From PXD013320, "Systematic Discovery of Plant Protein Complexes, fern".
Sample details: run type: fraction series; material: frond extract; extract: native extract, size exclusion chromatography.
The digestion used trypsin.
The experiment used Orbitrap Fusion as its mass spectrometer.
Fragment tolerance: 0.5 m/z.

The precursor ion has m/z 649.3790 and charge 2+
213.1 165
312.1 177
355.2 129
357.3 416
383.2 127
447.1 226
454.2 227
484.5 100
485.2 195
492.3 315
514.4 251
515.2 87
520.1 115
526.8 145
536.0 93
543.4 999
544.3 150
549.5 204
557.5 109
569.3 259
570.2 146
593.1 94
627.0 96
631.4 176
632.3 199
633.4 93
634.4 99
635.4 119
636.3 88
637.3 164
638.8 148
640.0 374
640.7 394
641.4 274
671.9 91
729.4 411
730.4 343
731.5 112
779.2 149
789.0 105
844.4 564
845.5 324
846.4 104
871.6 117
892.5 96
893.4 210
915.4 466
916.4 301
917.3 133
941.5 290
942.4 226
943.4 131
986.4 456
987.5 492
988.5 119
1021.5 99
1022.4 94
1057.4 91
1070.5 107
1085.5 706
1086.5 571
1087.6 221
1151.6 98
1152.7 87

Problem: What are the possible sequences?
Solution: IVVAADPFGAPLK [confident, 99%]

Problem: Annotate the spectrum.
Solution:
mz,ion
357.3,y3
485.2,y5
632.3,y6
729.4,y7
844.4,y8
915.4,y9
986.4,y10
1085.5,y11
543.4,y11(2+)
213.1,b2
312.1,b3
383.2,b4
454.2,b5
569.3,b6
941.5,b10
1151.6,b12
355.2,a4
640.7,precursor-H2O(2+)
633.4,y6 isotope
845.5,y8 isotope
916.4,y9 isotope
1086.5,y11 isotope
1152.7,b12 isotope

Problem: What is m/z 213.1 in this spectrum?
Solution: That peak, m/z 213.1, is b2: the first 2 residues (IV), charge 1+.

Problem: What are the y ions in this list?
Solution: y3, y5, y6, y7, y8, y9, y10 and y11.